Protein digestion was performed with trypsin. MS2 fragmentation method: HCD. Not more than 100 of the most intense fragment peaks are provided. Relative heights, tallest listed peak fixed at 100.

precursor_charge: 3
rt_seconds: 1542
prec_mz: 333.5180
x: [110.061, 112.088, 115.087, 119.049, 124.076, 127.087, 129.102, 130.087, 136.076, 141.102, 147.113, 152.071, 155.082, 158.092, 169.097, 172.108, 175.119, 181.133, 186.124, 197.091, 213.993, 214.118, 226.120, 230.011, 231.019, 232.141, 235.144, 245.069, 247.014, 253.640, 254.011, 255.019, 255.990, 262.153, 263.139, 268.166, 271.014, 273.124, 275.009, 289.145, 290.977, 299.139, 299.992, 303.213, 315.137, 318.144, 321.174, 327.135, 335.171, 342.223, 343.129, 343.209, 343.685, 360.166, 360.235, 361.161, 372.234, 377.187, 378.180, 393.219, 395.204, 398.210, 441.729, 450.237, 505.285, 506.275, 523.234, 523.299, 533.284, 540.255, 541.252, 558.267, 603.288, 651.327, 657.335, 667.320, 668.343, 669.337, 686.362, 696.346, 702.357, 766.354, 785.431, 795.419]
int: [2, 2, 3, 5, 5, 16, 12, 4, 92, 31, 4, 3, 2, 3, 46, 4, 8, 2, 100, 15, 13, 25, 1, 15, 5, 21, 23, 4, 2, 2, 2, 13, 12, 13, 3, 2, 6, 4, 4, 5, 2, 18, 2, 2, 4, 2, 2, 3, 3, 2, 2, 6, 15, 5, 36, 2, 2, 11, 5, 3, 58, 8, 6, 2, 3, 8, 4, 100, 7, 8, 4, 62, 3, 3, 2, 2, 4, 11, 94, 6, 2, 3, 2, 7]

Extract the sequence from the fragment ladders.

For the precursor at m/z 333.5180 in charge state 3+, the neutral mass is 997.532 Da.

y series, reading in from the C-terminus, initial value water plus a proton (19.018):
y1 147.113: +128.095 = K
y2 303.213: +156.100 = R
y3 360.235: +57.022 = G
y4 523.299: +163.064 = Y
y5 686.362: +163.063 = Y
y6 785.431: +99.069 = V
From the last y ion up to MH+: 213.11 = possibly G + R, or N + V (order not shown)

Result: (213.11 Da)VYYGRK, incomplete where a mass is shown.

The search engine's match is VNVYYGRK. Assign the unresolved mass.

- VN: calculated 213.111, observed 213.11
The whole peptide comes to 997.535 Da, against 997.532 measured.

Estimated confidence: high, 99%
Assignments: 186.124 a2, 523.299 y4, 686.362 y5, 136.076 Y immonium, 360.235 y3, 214.118 b2, 235.144 internal VY-CO, 299.139 internal YY-CO, 343.685 y5²⁺, 197.091 b2-NH3, 262.153 y4²⁺, 129.102 y1-H2O, 669.337 y5-NH3, 540.255 internal YYGR, 506.275 y4-NH3, 441.729 y7-NH3²⁺, 343.209 y3-NH3, 172.108 y3-NH3²⁺, 130.087 y1-NH3, 147.113 y1, 327.135 internal YY, 335.171 y5-NH3²⁺, 263.139 internal VY, 505.285 y4-H2O, 393.219 y6²⁺, 785.431 y6, 342.223 y3-H2O, 303.213 y2, 253.640 y4-NH3²⁺, 112.088 R-NH3 immonium, 450.237 y7²⁺